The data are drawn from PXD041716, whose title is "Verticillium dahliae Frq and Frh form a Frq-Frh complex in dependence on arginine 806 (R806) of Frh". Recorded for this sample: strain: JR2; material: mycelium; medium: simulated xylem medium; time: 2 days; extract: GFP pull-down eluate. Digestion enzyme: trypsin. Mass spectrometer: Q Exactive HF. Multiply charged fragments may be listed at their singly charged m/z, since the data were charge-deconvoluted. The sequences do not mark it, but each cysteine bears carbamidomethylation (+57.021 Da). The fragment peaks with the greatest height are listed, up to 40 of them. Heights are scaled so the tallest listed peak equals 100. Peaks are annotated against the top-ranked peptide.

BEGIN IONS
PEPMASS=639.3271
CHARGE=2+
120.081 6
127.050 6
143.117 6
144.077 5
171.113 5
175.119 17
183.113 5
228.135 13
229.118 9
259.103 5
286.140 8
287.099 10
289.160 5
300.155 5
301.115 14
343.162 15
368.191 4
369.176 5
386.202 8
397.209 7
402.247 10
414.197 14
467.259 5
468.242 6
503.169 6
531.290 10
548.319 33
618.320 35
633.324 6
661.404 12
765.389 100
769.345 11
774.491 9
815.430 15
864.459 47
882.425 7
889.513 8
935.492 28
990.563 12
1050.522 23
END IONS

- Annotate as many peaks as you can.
  175.119 is y1 | 289.160 is y2 | 402.247 is y3 | 531.290 is y4 | 618.320 is y5 | 765.389 is y6 | 864.459 is y7 | 935.492 is y8 | 1050.522 is y9 | 228.135 is b3 | 343.162 is b4 | 414.197 is b5 | 386.202 is a5 | 143.117 is int GL-CO | 171.113 is int GL | 229.118 is int LD | 286.140 is int GLD | 300.155 is int LDA | 120.081 is immonium F

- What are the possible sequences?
  #1 GGLDAVFSELNR - 0.99

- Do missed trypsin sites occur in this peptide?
  None present.

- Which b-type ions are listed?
  b3, b4 and b5.

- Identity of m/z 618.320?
  You are looking at y5 at m/z 618.320, which corresponds to the last 5 residues (SELNR), charge 1+.

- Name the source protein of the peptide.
  Adenylyl cyclase-associated protein (VDGE_09047, A0A366PSA8), residues 296 to 307 (not unique: other genes encoding it, 1).